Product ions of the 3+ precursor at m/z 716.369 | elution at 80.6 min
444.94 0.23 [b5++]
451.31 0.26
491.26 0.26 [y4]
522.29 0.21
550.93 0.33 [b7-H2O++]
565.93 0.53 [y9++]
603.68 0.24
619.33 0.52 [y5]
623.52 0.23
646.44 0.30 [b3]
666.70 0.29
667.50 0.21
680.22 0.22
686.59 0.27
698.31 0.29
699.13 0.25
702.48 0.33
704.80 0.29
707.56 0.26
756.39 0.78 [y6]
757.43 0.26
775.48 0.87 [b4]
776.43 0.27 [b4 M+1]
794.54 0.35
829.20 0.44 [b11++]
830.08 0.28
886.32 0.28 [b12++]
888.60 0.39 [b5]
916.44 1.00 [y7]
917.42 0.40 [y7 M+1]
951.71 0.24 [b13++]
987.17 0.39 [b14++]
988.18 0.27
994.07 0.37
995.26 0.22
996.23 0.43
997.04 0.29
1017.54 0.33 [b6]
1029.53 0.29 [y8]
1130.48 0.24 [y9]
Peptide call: (+304.21)-VLEELETLC(+57.02)HQNMAR - firm
Elemental formula: C84[13C]7H152N24[15N]2O29S2 | Explained intensity: 58% | Neutral mass: 2146.085 Da | Stretches of unproven order: V1-E3

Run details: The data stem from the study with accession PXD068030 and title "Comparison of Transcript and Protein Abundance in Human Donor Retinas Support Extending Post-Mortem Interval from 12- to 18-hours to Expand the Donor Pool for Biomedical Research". The sample derives from Homo sapiens. The sample: material: retina (macular punch inferior to fovea); mixed in multiplex: post-mortem interval 12 h and 18 h, 7 donors; fraction: high pH fraction 24% acetonitrile. Proteolysis: trypsin. Instrument: Orbitrap Eclipse (fragmentation by CID). The fragment scans are low resolution (about ±0.5 m/z).